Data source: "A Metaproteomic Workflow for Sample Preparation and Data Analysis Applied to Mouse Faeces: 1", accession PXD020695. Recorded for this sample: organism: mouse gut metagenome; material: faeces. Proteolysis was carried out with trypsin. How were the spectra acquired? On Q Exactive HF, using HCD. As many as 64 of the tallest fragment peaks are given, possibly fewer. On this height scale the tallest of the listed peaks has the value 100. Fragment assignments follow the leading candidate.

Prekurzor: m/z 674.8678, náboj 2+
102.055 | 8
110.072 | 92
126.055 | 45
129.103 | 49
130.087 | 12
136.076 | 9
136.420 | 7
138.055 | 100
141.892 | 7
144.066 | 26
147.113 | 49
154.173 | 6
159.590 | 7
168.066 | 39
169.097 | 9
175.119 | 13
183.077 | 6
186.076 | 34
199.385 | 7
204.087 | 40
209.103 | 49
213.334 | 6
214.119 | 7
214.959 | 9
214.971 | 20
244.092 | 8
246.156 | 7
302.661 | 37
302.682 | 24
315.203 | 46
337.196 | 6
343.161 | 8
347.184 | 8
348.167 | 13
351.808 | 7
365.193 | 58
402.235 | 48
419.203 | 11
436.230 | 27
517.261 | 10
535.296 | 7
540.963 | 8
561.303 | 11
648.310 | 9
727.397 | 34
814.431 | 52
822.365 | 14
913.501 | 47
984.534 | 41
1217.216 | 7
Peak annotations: 147.113 [y1], 315.203 [y3], 402.235 [y4], 517.261 [y5], 727.397 [y7], 814.431 [y8], 913.501 [y9], 984.534 [y10], 561.303 [y11^2+], 365.193 [b3], 436.230 [b4], 535.296 [b5], 129.103 [y1-18], 130.087 [y1-17], 347.184 [b3-18], 348.167 [b3-17], 419.203 [b4-17], 302.661 [b6-18^2+], 337.196 [a3], 169.097 [int PA], 209.103 [int HA], 110.072 [immonium H]
Interpretation: INHAVSPLDSPAK, 99%
Modified residues: none
Formula: C59H97N17O19
Theoretical neutral mass: 1347.7147 Da
Precursor error: +4.7 ppm
Share of listed intensity explained: 60%
Bond coverage: 9 of 12
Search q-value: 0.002
Stretches of unproven order: I1-N2, P7-L8, P11-A12